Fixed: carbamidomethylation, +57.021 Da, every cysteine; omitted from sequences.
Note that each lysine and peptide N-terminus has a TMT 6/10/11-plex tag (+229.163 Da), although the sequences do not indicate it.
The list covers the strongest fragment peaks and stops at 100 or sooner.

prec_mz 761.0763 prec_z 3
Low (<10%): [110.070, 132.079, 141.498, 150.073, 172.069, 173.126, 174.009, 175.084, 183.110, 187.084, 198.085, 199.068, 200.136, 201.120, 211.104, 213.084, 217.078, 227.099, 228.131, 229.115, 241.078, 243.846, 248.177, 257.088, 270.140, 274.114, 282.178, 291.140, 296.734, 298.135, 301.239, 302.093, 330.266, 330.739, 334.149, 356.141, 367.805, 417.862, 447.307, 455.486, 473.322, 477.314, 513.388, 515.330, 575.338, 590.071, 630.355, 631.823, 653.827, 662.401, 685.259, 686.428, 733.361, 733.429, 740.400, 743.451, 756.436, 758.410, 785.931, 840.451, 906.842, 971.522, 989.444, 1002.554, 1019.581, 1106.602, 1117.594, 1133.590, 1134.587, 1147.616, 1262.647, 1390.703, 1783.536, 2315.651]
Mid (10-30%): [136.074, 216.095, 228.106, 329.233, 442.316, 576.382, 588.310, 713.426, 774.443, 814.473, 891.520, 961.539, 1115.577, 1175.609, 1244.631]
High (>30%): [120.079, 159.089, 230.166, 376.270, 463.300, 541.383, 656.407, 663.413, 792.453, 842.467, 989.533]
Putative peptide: VLVN[+0.9840]GEFWSQVESLSK (very high, 99%)
Modified residues: deamidation on N4
Elemental formula: C99[13C]8H167N21[15N]2O31
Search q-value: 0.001
Protein match: Myosin phosphatase Rho-interacting protein (Mprip, Q5SWZ5)
Stretches of unproven order: none
Explained peaks: 120.079 imm F; 159.089 imm W; 173.126 SL-CO internal; 183.110 SL-H2O internal; 198.085 SQ-H2O internal; 199.068 ES-H2O internal; 200.136 QV-CO internal; 201.120 SL internal; 211.104 VE-H2O internal; 216.095 SQ internal; 217.078 ES internal; 228.131 QV internal; 229.115 VE internal; 230.166 whole tag; 274.114 WS internal; 301.239 a1; 302.093 N[+0.9840]GE internal; 329.233 b1; 334.149 FW internal; 376.270 y1; 442.316 b2; 463.300 y2; 513.388 a3; 541.383 b3; 576.382 y3; 656.407 b4; 663.413 y4; 713.426 b5; 774.443 y5-H2O; 792.453 y5; 814.473 a6; 842.467 b6; 891.520 y6; 961.539 a7; 971.522 b7-H2O; 989.533 b7; 1002.554 y7-NH3; 1019.581 y7; 1106.602 y8; 1147.616 a8; 1175.609 b8; 1244.631 b9-H2O; 1262.647 b9; 1390.703 b10

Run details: Species of origin: Mus musculus. The sample: run type: fraction series; material: striatum; mixed conditions: vehicle + L-dopa and sitagliptin + L-dopa; fraction: fraction 11. enzyme=trypsin. Which instrument and fragmentation? Orbitrap Exploris 240 and HCD.